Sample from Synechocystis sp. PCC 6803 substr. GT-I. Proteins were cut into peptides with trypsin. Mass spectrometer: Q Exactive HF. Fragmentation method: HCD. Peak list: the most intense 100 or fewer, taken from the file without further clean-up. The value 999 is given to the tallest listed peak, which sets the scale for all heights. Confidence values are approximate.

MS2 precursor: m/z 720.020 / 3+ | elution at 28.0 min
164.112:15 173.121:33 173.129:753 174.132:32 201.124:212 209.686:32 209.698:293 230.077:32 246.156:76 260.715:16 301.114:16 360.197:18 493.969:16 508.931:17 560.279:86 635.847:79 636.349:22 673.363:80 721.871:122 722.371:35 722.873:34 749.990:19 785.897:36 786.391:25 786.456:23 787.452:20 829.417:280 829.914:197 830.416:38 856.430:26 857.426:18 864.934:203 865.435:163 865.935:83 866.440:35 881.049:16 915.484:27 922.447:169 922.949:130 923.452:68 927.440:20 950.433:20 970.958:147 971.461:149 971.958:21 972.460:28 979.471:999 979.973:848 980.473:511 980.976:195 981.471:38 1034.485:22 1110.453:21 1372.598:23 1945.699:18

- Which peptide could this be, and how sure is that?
  TVNDASQGDRQAELINAEAR (99%)

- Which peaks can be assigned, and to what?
  246.156	y2
560.279	y5
673.363	y6
786.456	y7
915.484	y8
635.847	y11++
721.871	y13++
785.897	y14++
829.417	y15++
864.934	y16++
922.447	y17++
979.471	y18++
201.124	b2
1372.598	b13
856.430	y16-NH3++
970.958	y18-NH3++
173.129	a2
230.077	ND internal
301.114	NDA internal
174.132	a2 iso1
636.349	y11++ iso1
722.371	y13++ iso1
722.873	y13++ iso2
787.452	y7 iso1
829.914	y15++ iso1
830.416	y15++ iso2
865.435	y16++ iso1
865.935	y16++ iso2
866.440	y16++ iso3
922.949	y17++ iso1
923.452	y17++ iso2
971.461	y18-NH3++ iso1
971.958	y18-NH3++ iso2
972.460	y18-NH3++ iso3
979.973	y18++ iso1
980.473	y18++ iso2
980.976	y18++ iso3

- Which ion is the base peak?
  m/z 979.471 corresponds to y18++, i.e. the last 18 residues (NDASQGDRQAELINAEAR), charge 2+.